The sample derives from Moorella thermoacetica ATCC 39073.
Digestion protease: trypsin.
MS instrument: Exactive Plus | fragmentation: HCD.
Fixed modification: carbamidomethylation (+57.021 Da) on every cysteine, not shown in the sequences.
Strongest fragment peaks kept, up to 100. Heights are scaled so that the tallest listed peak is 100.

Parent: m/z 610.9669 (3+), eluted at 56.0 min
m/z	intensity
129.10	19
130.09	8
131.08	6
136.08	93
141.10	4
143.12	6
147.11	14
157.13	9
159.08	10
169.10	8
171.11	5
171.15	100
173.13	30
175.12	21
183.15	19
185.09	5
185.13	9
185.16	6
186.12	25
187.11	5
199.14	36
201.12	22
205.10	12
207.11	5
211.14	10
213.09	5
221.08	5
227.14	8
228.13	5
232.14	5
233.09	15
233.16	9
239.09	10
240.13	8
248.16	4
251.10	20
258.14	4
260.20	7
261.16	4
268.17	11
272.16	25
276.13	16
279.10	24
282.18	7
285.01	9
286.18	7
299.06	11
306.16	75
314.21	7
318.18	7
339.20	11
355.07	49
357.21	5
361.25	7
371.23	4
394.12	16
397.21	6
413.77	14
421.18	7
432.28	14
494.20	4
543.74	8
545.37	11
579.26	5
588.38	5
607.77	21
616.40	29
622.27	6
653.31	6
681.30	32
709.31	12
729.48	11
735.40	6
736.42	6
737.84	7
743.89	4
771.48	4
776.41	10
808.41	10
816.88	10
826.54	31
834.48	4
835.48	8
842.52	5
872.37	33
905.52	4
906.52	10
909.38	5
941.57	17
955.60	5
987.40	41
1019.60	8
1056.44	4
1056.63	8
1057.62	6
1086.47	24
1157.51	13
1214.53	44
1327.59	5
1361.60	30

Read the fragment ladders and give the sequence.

The precursor ion (m/z 610.9669, charge 3+) has a neutral mass of 1829.879 Da.

y ions in order from the C-terminus, measured from water plus a proton (19.018):
y1 175.12: +156.10 = R
y2 306.16: +131.04 = M
y3 421.18: +115.02 = D
y5 709.31: +288.13 = perhaps C(+57.02) + K (order unknown)
y6 872.37: +163.06 = Y
y7 987.40: +115.03 = D
y8 1086.47: +99.07 = V
y9 1157.51: +71.04 = A
y10 1214.53: +57.02 = G
y11 1361.60: +147.07 = F
Step from the final y ion to the whole peptide (MH+): 469.29 = an open gap

Starting from a proton (1.007), the b series reads from the N-terminus:
b2 199.14: +198.13 = maybe V + V
b3 286.18: +87.04 = S
b4 357.21: +71.03 = A

Given the precursor mass, the b ion at 357.21 and the y ion at 1361.60 break bonds that are 113.08 apart: L/I

Combined: <gap 198.13>SALFGAVDY<gap 288.13>DMR. These steps give only the mass of each gap. Read L as L or I.

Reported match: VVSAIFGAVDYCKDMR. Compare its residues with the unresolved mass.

VV weighs 198.137, for the gap of 198.13.
C(cam)K weighs 288.126, for the gap of 288.13.
Whole peptide: calculated 1829.880 Da, measured 1829.879.

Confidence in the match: 99%
Ions assigned:
131.08,internal SA-CO
136.08,Imm-Y
143.12,internal AV-CO
157.13,internal AI-CO
159.08,internal SA
169.10,internal VS-H2O
171.11,internal AV
171.15,a_2
175.12,y_1
185.13,internal AI
187.11,internal VS
199.14,b_2
205.10,internal FG
228.13,internal GAV
233.16,internal IF-CO
240.13,internal VSA-H2O
251.10,internal DY-CO
258.14,internal VSA
261.16,internal IF
268.17,b_3-H2O
272.16,internal SAI
276.13,internal FGA
279.10,internal DY
286.18,b_3
306.16,y_2
318.18,internal IFG
339.20,b_4-H2O
357.21,b_4
371.23,internal VSAI
421.18,y_3
494.20,y_7(2+)
543.74,y_8(2+)
579.26,y_9(2+)
607.77,y_10(2+)
681.30,y_11(2+)
709.31,y_5
737.84,y_12(2+)
816.88,y_14(2+)
872.37,y_6
987.40,y_7
1086.47,y_8
1157.51,y_9
1214.53,y_10
1361.60,y_11